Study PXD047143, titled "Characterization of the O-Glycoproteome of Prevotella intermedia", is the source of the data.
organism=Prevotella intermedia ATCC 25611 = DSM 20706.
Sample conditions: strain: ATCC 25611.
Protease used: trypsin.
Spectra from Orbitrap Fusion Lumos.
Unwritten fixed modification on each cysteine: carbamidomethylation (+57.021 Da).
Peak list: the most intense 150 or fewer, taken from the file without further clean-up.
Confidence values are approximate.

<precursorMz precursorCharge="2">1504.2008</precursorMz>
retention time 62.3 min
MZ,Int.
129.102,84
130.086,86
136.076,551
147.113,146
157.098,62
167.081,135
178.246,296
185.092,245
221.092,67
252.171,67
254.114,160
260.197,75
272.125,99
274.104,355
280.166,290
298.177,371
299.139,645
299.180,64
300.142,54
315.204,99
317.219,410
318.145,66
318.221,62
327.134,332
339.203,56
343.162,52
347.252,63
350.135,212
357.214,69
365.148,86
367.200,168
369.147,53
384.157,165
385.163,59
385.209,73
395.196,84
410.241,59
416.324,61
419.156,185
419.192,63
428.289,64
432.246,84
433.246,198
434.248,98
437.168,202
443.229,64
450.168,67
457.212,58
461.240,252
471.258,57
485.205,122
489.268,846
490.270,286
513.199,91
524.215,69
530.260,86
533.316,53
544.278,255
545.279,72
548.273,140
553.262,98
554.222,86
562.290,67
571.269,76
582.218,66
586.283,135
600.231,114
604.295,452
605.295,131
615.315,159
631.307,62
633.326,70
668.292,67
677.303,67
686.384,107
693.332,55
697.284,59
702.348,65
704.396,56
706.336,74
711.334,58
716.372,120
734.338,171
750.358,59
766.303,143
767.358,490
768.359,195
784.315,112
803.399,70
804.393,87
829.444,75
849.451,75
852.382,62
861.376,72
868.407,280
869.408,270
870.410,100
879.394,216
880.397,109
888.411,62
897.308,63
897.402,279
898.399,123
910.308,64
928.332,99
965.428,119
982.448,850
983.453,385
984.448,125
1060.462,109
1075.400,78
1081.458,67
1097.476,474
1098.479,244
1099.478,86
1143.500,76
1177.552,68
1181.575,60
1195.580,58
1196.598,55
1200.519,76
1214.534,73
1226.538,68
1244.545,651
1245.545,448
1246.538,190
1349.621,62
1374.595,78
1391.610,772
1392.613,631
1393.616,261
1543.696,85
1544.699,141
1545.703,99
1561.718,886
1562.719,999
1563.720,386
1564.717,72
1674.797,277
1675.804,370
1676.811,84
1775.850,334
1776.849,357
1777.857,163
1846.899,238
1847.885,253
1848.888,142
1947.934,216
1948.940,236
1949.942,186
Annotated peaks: y14+ iso1 at 1562.719 | y14+ at 1561.718 | y9+ at 982.448 | y5+ at 489.268 | y12+ at 1391.610 | y11+ at 1244.545 | a2+ at 299.139 | y12+ iso1 at 1392.613 | Y immonium at 136.076 | y7+ at 767.358 | y10+ at 1097.476 | y6+ at 604.295 | y11+ iso1 at 1245.545 | y3+ at 317.219 | y14+ iso2 at 1563.720 | y9+ iso1 at 983.453 | internal-PSL at 298.177 | y15+ iso1 at 1675.804 | y16+ iso1 at 1776.849 | internal-GES at 274.104 | y16+ at 1775.850 | b2+ at 327.134 | internal-PSL-H2O at 280.166 | y5+ iso1 at 490.270 | y8+ at 868.407 | b8+ at 897.402 | y15+ at 1674.797 | a8+ at 869.408 | y12+ iso2 at 1393.616 | internal-PSLY at 461.240 | internal-SP at 185.092 | y10+ iso1 at 1098.479 | y17+ at 1846.899 | y18+ iso1 at 1948.940 | y18+ at 1947.934 | b8-H2O+ at 879.394 | internal-YGE at 350.135 | internal-YGES at 437.168 | y7+ iso1 at 768.359 | y11+ iso2 at 1246.538 | y18+ iso2 at 1949.942 | b3+ at 384.157 | y16+ iso2 at 1777.857 | internal-SPS-H2O at 254.114 | y1+ at 147.113 | b7-H2O+ at 766.303 | y14-NH3+ at 1544.699 | y6-H2O+ at 586.283 | internal-SP-H2O at 167.081 | y6+ iso1 at 605.295 | y9+ iso2 at 984.448 | b8+ iso1 at 898.399 | a4+ at 485.205 | y9-NH3+ at 965.428 | b5+ at 600.231 | b7+ at 784.315 | b9+ at 1060.462 | b8-H2O+ iso1 at 880.397 | a8+ iso1 at 870.410 | y14-NH3+ iso1 at 1545.703 | internal-SPS at 272.125 | b4+ at 513.199 | y10+ iso2 at 1099.478 | y1-NH3+ at 130.086 | y14-H2O+ at 1543.696 | y15+ iso2 at 1676.811 | y4+ at 432.246 | y1-H2O+ at 129.102 | y12-NH3+ at 1374.595 | b10-H2O+ at 1143.500 | y2+ at 260.197 | b11-H2O+ at 1214.534 | internal-SPSL at 385.209 | y14+ iso3 at 1564.717 | internal-PSLYTA at 633.326 | internal-FFDN at 524.215 | y11-H2O+ at 1226.538 | internal-YG at 221.092 | internal-PSLYT at 562.290 | b5-H2O+ at 582.218 | internal-PSL iso1 at 299.180 | internal-SP-CO at 157.098 | y3+ iso1 at 318.221 | b3+ iso1 at 385.163 | b6+ at 697.284 | y22-H2O++ at 1195.580 | y5-H2O+ at 471.258 | a2+ iso1 at 300.142 | internal-GDGL at 343.162
Likeliest peptide: YYGESPSLYTATLGLFFDNTYDGDGLK, 0.99
PTMs: none
Formula: C139H195N29O46
Share of listed intensity explained: 79%
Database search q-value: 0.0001
Observed mass: 3006.387 Da
Stretches of unproven order: G14-L15